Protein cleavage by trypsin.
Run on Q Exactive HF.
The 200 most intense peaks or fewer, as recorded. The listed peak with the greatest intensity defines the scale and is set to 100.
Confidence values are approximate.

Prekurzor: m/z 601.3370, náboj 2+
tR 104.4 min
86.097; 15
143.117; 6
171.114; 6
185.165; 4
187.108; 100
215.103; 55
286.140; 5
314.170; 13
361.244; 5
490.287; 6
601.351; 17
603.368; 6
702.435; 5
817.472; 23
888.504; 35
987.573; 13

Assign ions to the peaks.
y3	361.24
y4	490.29
y5	603.37
y6	702.44
y7	817.47
y8	888.50
y9	987.57
b2	215.10
b3	314.17
a2	187.11
internal VA-CO	143.12
internal VA	171.11
internal VAD	286.14
imm(L/I)	86.10

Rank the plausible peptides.
DVVADVIETLK (prob. 0.99)

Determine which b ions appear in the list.
b2 and b3.

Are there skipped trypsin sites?
No.